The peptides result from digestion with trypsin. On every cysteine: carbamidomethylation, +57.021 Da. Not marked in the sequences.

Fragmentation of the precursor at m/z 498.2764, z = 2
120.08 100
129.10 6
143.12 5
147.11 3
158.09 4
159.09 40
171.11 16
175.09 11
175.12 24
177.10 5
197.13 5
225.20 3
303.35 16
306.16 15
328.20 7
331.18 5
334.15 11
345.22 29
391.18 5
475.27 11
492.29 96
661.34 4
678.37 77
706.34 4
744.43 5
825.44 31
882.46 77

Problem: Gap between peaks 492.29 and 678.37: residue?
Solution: The residue mass of tryptophan (W) is 186.08, which matches the gap of 186.08.

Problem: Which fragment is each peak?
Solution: {"y1 +R": 175.12, "y3 +GI": 345.22, "y4 +F": 492.29, "y5 +W": 678.37, "y6 +F": 825.44, "y7 +G": 882.46, "b2 +LG": 171.11, "y1-NH3": 158.09, "y3-NH3": 328.20, "y4-NH3": 475.27, "y5-NH3": 661.34, "y5-NH3(2+)": 331.18, "a2": 143.12, "int FW-CO": 306.16, "int FW": 334.15, "int GFW": 391.18, "imm(F)": 120.08, "imm(W)": 159.09}

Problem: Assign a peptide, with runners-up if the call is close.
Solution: LGFWFGIR (almost certain)

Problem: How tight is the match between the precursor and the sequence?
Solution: Taking 498.2767 as the calculated m/z, the error equals -0.6 ppm.